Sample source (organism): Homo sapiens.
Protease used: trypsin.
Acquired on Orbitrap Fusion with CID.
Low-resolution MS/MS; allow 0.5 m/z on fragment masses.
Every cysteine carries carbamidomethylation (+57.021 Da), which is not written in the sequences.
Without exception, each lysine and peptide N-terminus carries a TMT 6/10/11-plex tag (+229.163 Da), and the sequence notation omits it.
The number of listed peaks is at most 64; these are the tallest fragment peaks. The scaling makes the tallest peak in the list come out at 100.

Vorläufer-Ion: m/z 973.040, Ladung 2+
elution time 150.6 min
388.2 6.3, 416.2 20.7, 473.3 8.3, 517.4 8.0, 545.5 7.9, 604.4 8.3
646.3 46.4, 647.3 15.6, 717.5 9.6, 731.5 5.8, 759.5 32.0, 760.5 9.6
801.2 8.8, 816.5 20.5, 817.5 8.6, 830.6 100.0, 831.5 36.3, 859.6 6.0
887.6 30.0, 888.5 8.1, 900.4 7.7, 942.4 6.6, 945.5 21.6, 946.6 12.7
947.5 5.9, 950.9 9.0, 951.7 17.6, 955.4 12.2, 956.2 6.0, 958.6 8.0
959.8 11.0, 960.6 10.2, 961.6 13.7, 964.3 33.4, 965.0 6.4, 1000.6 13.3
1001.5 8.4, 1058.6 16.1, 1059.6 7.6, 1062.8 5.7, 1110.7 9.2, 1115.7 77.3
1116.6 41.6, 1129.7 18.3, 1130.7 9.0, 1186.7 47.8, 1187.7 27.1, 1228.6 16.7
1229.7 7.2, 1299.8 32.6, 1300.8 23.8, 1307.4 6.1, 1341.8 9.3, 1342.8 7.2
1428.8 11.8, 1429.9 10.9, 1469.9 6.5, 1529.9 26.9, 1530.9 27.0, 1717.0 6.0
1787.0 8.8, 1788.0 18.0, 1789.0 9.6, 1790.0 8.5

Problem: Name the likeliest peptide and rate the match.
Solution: WTELGALDILQMLGR
Match confidence: 99%

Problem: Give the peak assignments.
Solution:
830.6 y7
1115.7 b8
1186.7 y11
646.3 b3
1116.6 b8 M+1
831.5 y7 M+1
964.3 prec-H2O(2+)
1299.8 y12
759.5 b4
887.6 b6
1187.7 y11 M+1
1530.9 y14 M+1
1529.9 y14
1300.8 y12 M+1
945.5 y8
416.2 b1
816.5 b5
1129.7 y10
1228.6 b9
1058.6 y9
647.3 b3 M+1
1000.6 b7
946.6 y8 M+1
1428.8 y13
1429.9 y13 M+1
717.5 y6
760.5 b4 M+1
1341.8 b10
1130.7 y10 M+1
817.5 b5 M+1
1001.5 b7 M+1
604.4 y5
473.3 y8(2+)
888.5 b6 M+1
517.4 b2
1059.6 y9 M+1
1342.8 b10 M+1
1229.7 b9 M+1
1469.9 b11
388.2 a1
859.6 a6
731.5 a4

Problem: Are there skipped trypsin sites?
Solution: None were missed.

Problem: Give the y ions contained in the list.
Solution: y5, y6, y7, y8, y9, y10, y11, y12, y13 and y14.